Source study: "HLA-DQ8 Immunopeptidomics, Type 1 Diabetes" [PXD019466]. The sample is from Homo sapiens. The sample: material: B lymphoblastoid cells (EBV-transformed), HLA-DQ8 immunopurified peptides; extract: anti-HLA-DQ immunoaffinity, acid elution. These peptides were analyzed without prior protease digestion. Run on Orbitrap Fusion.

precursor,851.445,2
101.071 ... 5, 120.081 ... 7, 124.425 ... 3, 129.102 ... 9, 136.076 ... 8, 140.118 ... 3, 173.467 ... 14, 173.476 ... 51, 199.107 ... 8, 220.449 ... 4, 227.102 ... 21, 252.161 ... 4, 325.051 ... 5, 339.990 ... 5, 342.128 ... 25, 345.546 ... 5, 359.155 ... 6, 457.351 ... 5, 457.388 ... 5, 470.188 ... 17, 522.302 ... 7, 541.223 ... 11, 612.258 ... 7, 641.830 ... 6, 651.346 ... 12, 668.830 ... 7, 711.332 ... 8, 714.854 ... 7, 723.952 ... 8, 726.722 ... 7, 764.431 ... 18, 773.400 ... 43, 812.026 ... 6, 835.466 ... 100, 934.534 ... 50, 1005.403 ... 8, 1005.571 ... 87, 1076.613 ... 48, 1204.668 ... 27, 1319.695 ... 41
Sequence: GVPEDQAAVALERTFV, high, 99%
PTMs: none | Elemental formula: C75H120N20O25 | Theoretical neutral mass: 1700.8733 Da | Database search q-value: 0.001 | From protein: Agrin (AGRN, O00468) | Observed mass: 1700.875 Da | Residues whose order the peaks leave open: G1-V2, P3-E4, R13-V16
Annotation: y(7) = 835.466, y(9) = 1005.571, y(8) = 934.534, y(10) = 1076.613, y(14)^2 = 773.400, y(12) = 1319.695, y(11) = 1204.668, internal PED = 342.128, internal PE = 227.102, y(6) = 764.431, internal PEDQ = 470.188, y(5) = 651.346, internal PEDQA = 541.223, a(2) = 129.102, internal PE-28 = 199.107, immonium F = 120.081, y(4) = 522.302, internal PEDQAA = 612.258, immonium Q = 101.071